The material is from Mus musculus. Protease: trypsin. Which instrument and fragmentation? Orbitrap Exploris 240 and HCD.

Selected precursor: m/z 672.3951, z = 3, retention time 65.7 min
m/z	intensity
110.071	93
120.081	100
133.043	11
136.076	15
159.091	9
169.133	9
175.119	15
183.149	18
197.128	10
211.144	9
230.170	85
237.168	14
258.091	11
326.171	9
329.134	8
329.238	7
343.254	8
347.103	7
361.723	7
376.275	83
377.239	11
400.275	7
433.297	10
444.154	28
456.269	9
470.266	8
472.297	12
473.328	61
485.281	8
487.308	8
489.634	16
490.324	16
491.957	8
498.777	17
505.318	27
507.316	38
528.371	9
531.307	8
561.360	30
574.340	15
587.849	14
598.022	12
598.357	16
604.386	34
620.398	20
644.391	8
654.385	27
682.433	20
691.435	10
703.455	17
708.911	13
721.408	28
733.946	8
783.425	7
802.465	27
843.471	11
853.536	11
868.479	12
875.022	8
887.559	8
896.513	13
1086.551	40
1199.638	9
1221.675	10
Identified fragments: y1+ +K(+229.16) (376.275), y2+ +E (505.318), y3+ +V (604.386), y4+ +V (703.455), b1+ +(+229.16)-L (343.254), b2+ +E (472.297), b4+ +PI (682.433), b8+ (1086.551), b9+ +L (1199.638), y2-H2O+ (487.308), whole tag (230.170)
Leading candidate: (+229.16)-LEPISSDDLLVVEK(+229.16), probability 99%
Formula: C85[13C]8H157N17[15N]2O29; Calculated mass: 2014.1604 Da; Mass error: +1.5 ppm; Explained intensity: 27%; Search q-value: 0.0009; Protein match: Myoferlin (Myof, Q69ZN7); Protein positions: 541-554; Taxon: Mus musculus; Stretches of unproven order: P3-I4, S5-D8